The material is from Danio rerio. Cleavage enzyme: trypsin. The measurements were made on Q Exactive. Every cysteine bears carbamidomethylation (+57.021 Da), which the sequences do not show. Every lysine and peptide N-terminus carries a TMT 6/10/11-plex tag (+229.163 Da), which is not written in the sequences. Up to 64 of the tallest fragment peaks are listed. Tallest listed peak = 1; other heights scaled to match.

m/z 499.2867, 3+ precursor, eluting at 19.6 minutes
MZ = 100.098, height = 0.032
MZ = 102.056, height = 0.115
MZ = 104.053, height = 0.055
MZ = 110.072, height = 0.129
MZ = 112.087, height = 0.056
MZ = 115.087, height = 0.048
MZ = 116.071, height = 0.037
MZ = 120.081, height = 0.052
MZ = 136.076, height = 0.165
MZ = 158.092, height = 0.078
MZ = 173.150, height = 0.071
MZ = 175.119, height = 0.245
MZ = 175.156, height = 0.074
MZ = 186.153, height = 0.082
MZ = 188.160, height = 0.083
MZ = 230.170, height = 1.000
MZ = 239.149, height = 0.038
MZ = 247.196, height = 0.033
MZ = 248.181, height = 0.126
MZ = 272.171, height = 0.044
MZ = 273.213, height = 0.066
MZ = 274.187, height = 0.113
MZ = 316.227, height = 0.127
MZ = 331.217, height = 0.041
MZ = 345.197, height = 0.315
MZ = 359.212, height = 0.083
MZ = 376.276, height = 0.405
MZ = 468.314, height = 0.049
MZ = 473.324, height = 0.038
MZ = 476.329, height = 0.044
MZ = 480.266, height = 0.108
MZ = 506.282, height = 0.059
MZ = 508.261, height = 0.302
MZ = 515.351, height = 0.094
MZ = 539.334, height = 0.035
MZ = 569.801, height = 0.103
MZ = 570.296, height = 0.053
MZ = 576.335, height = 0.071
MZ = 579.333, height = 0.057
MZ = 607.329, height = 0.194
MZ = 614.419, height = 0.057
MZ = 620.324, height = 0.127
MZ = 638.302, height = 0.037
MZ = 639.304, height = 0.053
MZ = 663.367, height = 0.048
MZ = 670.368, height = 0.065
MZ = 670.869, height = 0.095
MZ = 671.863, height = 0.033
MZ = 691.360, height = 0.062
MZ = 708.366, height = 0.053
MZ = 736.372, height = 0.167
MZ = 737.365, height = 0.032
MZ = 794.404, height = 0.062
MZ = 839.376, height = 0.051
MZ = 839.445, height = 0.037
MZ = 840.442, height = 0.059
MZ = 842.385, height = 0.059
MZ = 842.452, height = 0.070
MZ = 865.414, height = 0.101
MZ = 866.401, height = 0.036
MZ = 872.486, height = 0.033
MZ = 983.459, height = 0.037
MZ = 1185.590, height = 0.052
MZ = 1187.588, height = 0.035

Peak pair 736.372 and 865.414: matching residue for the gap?
The spacing comes out at 129.042. That corresponds to glutamate (E), residue mass 129.043.

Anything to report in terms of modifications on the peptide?
No reportable modification.

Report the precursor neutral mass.
Using (m/z − 1.00728) × 3, the mass is 1494.838 Da.

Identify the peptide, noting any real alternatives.
DYVEEVRK
Confidence: 99%

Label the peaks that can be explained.
230.170 [whole tag], 376.276 [y1], 345.197 [b1], 508.261 [b2], 607.329 [b3], 736.372 [b4], 136.076 [imm(Y)], 316.227 [y3^2], 102.056 [imm(E)], 480.266 [a2], 865.414 [b5], 515.351 [y2-17], 576.335 [y7^2], 614.419 [y3-17], 579.333 [a3], 112.087 [imm(R-17)]

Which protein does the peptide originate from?
Synaptic vesicle membrane protein VAT-1 homolog (vat1, Q8JFV8), residues 266 to 273.